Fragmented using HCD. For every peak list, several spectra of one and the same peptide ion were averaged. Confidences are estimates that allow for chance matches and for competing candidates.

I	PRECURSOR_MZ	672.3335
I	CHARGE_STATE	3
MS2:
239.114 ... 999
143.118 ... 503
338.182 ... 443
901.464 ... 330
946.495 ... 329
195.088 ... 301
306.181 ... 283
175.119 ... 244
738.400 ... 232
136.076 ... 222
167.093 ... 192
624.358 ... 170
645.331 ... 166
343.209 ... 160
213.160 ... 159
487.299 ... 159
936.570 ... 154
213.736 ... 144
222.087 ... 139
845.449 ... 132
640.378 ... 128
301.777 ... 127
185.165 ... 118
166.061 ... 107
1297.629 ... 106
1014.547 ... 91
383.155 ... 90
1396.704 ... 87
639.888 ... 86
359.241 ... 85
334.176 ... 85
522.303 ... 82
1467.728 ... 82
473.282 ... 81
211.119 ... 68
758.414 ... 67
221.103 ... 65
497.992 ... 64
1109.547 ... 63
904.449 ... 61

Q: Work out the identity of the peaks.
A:
| m/z | ion |
|---|---|
| 175.119 | y1 +R |
| 359.241 | y3 +AL |
| 487.299 | y4 +Q |
| 624.358 | y5 +H |
| 738.400 | y6 +N |
| 239.114 | b2 +TH |
| 338.182 | b3 +V |
| 522.303 | b5 +LA |
| 221.103 | b2-18 |
| 904.449 | b9-17 |
| 211.119 | a2 |
| 136.076 | imm(Y) |

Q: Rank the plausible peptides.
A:
* THVLAVNGEIY(ph)NHQALR | very high

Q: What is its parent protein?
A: Asparagine synthetase B [glutamine-hydrolyzing] (asnB, P22106), residues 69 to 85.

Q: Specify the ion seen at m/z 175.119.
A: The ion y1 accounts for m/z 175.119: the last residue (R), charge 1+.

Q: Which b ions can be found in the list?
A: b2, b3 and b5.

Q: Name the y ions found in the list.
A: y1, y3, y4, y5 and y6.